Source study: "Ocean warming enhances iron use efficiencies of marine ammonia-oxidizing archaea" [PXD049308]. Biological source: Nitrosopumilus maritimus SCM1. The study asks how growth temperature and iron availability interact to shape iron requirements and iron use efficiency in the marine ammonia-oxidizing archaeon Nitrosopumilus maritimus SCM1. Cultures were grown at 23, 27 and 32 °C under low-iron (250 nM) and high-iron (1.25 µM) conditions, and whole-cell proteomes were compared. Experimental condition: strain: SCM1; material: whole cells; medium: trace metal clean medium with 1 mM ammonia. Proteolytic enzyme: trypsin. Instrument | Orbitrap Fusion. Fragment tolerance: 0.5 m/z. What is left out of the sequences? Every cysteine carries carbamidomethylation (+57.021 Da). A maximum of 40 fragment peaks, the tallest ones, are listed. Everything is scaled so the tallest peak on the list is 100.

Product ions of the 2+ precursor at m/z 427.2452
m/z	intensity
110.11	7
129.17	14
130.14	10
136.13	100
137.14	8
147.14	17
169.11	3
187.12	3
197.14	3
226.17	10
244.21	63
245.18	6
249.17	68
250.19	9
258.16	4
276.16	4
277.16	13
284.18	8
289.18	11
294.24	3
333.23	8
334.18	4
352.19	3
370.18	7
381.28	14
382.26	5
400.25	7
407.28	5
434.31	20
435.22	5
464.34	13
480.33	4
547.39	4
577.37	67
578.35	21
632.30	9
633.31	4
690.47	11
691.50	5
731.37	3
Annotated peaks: a(2) = 249.17, y(5) = 577.37, y(2) = 244.21, y(5) 13C = 578.35, y(1) = 147.14, y(1)-18 = 129.17, b(2) = 277.16, y(4) = 464.34, y(6) = 690.47, y(5)^2 = 289.18, y(2)-18 = 226.17, y(3) = 407.28, y(6) 13C = 691.50
Ranking:
1. YLLGYPK	99%
PTMs: none
Molecular formula: C43H64N8O10
Calculated mass: 852.4745 Da
Share of listed intensity explained: 55%
From protein: Sulfurtransferase (Nmar_0441, A9A5D8)
Residues: 254-260
Species: Nitrosopumilus maritimus
Order not shown by the fragments: none